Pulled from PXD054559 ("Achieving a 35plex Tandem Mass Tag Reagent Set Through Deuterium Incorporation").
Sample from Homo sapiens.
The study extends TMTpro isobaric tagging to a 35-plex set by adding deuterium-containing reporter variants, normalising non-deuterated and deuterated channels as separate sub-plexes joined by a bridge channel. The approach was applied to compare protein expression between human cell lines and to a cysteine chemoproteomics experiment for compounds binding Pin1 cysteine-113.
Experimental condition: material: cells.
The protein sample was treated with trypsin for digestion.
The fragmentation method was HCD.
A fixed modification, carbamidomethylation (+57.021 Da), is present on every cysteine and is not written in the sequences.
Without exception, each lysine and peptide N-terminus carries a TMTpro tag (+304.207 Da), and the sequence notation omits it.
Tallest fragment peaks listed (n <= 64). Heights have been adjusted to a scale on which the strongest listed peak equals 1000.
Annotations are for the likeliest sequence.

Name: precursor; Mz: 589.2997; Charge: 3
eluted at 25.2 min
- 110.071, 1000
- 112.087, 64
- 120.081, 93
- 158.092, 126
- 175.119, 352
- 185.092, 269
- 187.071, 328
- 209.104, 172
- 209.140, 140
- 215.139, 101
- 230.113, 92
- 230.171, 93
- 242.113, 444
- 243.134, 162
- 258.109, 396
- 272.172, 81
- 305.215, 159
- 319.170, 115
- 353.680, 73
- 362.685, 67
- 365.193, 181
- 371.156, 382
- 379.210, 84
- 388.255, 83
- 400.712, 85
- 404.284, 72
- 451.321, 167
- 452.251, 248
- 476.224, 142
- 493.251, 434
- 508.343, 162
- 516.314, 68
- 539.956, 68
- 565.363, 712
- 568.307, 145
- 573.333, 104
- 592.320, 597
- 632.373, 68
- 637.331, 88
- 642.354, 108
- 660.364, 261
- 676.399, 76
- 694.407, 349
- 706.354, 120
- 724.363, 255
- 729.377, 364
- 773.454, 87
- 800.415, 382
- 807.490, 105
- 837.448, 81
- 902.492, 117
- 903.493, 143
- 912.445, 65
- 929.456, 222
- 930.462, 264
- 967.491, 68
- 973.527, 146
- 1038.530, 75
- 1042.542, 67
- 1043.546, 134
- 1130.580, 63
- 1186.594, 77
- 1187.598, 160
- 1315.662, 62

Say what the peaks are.
110.071 = imm. H; 112.087 = imm. R-17; 120.081 = imm. F; 158.092 = y(1)-17; 175.119 = y(1); 209.104 = internal AH; 215.139 = internal LE-28; 243.134 = internal LE; 305.215 = tag ion; 365.193 = y(6)^2; 379.210 = y(3); 400.712 = y(7)^2; 452.251 = b(1); 476.224 = y(4)-17; 493.251 = y(4); 516.314 = b(2)-64; 573.333 = b(3)-64; 592.320 = y(5); 637.331 = b(3); 660.364 = b(4)-64; 706.354 = b(4)-18; 724.363 = b(4); 729.377 = y(6); 800.415 = y(7); 837.448 = b(5); 902.492 = b(6)-64; 929.456 = y(8); 973.527 = b(7)-64; 1042.542 = y(9); 1186.594 = y(11)

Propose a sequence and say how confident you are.
M[Oxidation]QGSLEAHVNGFR - fairly confident